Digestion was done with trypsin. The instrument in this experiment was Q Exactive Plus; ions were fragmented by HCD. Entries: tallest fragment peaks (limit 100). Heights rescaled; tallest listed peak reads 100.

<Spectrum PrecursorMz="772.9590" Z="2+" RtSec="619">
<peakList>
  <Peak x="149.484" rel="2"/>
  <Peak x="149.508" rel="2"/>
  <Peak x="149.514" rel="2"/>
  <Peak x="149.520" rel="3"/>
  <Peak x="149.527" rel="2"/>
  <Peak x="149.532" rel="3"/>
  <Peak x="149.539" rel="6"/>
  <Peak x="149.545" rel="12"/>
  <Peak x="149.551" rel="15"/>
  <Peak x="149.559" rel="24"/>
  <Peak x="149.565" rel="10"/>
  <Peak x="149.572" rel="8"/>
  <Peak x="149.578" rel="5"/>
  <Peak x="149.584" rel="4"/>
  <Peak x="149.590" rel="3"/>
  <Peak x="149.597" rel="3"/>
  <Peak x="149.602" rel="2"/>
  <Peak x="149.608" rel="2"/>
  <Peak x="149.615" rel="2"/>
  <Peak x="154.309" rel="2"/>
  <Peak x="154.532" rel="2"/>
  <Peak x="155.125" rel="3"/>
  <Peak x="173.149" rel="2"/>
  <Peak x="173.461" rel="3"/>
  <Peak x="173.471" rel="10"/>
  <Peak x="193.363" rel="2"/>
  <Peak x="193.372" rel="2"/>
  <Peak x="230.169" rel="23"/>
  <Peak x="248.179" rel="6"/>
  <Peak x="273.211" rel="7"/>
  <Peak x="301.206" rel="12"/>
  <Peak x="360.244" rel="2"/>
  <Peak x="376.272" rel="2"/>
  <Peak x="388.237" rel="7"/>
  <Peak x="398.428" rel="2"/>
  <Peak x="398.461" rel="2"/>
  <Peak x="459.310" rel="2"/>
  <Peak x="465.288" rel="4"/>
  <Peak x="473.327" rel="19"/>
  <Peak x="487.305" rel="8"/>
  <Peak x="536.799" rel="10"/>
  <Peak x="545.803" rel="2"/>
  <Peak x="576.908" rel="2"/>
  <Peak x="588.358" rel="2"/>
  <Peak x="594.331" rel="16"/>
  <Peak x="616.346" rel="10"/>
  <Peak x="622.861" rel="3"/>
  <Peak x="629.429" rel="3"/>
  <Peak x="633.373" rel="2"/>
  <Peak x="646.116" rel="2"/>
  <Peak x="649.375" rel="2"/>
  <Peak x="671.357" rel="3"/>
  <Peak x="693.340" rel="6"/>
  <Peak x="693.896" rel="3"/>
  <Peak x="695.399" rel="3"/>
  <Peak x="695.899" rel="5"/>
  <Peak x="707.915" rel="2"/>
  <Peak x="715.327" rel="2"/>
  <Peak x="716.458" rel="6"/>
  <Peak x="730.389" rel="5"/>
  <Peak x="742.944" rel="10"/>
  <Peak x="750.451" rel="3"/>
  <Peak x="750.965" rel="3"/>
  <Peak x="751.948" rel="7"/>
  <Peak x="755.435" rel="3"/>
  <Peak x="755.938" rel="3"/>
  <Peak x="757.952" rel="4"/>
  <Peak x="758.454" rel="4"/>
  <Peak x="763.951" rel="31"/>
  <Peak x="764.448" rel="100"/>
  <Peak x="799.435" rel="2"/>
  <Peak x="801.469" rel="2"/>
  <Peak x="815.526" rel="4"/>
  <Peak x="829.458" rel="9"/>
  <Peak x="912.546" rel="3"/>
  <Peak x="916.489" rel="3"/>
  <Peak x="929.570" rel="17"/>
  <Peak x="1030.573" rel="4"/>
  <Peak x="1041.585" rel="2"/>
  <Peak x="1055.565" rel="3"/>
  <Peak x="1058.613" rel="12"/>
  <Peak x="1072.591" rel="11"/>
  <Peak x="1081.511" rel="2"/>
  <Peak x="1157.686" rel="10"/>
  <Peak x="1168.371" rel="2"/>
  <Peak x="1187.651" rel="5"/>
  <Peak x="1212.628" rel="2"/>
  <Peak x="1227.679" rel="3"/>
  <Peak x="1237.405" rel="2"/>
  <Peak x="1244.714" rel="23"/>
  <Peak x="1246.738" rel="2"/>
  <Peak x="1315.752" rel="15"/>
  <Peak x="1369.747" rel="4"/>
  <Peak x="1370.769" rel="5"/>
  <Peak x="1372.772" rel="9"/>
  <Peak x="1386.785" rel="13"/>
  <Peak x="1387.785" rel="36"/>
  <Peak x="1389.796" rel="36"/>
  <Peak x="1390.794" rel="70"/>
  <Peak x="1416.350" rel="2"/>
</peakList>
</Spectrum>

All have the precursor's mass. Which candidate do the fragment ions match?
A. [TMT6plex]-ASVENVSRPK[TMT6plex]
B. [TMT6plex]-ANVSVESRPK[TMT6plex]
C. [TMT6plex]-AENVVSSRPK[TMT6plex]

Answer: A

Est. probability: 99%
Identified fragments:
y1 +K[TMT6plex] 376.272
y2 +P 473.327
y3 +R 629.429
y4 +S 716.458
y5 +V 815.526
y6 +N 929.570
y6^2 465.288
y7 +E 1058.613
y8 +V 1157.686
y9 +S 1244.714
y9^2 622.861
b1 +[TMT6plex]-A 301.206
b2 +S 388.237
b3 +V 487.305
b4 +E 616.346
b5 +N 730.389
b6 +V 829.458
b7 +S 916.489
b8 +R 1072.591
b8^2 536.799
y6-17 912.546
y7-17 1041.585
y9-17 1227.679
b8-17 1055.565
a1 273.211
a2 360.244
a3 459.310
precursor-18^2 763.951
precursor-17^2 764.448
cleaved tag 230.169